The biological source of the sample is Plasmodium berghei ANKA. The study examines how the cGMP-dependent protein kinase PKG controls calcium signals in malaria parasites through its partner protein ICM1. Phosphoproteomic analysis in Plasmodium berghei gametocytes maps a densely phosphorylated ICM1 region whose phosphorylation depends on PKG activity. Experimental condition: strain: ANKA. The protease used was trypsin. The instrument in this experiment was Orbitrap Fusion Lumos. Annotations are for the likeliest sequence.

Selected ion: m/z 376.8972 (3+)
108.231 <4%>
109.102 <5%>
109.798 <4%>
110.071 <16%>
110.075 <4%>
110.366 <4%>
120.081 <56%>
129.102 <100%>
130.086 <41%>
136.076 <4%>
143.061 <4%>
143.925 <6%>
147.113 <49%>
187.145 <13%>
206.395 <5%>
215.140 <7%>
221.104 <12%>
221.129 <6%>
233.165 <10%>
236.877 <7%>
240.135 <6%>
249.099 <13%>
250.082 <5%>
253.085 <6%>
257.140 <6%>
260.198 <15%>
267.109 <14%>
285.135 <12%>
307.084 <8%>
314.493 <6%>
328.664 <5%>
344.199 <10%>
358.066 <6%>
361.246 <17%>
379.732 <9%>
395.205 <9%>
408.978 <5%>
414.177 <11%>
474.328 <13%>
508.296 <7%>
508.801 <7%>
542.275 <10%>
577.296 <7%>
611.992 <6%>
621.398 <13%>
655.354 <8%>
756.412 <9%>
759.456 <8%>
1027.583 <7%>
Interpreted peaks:
- 147.113: y1+ +K
- 260.198: y2+ +I
- 361.246: y3+ +T
- 474.328: y4+ +I
- 621.398: y5+ +F
- 379.732: y6++ +H
- 508.296: b4+
- 655.354: b5+ +F
- 129.102: y1-H2O+
- 130.086: y1-NH3+
- 395.205: internal KEH
- 414.177: internal EHF
- 542.275: internal KEHF
- 110.071: immonium H
- 120.081: immonium F
Putative peptide: IKEHFITIK
Posterior probability: 99%
Also possible: none
PTMs: none | Mass error: -0.5 ppm | Explained intensity: 61% | Bonds covered: 6 of 8 | Protein: Leucine-rich repeat protein (PBANKA_1012500, A0A509AN43) | Position in protein: 1382-1390 | Taxon: Plasmodium berghei | Observed mass: 1127.670 Da